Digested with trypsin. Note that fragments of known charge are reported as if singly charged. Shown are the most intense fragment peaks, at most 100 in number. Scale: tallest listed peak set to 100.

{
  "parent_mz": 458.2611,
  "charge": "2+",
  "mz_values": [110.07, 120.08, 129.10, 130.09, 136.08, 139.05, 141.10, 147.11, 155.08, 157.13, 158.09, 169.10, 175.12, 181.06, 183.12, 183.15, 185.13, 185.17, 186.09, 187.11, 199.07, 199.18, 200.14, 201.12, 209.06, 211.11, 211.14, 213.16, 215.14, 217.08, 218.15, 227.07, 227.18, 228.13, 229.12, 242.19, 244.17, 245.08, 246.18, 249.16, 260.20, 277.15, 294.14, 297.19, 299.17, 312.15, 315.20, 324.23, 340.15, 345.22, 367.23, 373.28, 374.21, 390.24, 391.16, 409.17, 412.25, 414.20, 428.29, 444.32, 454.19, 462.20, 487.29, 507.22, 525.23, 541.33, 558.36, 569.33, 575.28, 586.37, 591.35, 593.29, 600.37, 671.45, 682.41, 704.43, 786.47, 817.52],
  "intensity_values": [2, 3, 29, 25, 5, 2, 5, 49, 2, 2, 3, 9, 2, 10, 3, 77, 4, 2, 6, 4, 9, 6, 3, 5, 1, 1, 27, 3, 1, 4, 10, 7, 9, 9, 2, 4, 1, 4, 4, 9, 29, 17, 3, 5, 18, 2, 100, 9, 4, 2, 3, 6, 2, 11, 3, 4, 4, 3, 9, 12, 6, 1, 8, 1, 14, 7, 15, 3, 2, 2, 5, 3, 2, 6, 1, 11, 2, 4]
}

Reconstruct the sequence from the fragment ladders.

The 2+ precursor ion, m/z 458.2611, has neutral mass 914.508 Da.

Series: y; read from: C-terminus; start: water plus a proton (19.018):
y1 147.11: +128.09 = K
y2 260.20: +113.09 = L/I
y3 373.28: +113.08 = L/I
y4 444.32: +71.04 = A
y5 558.36: +114.04 = N
y6 671.45: +113.09 = L/I
y7 786.47: +115.02 = D
From: last y ion; to: whole peptide (MH+); difference: 129.04 = E

EDLNAILK is the matched peptide, and its calculated mass is 914.507 Da. Telling L from I takes more than these masses.

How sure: near certain, 99%
Marked peaks:
y1-H2O: 129.10
y1-NH3: 130.09
y1: 147.11
a2: 217.08
b2-H2O: 227.07
y2-H2O: 242.19
b2: 245.08
y2: 260.20
int LNA: 299.17
b3-H2O: 340.15
y3: 373.28
int LNAI: 412.25
int DLNA: 414.20
y4: 444.32
b4-H2O: 454.19
b5-H2O: 525.23
y5-NH3: 541.33
y5: 558.36
y6: 671.45
y7: 786.47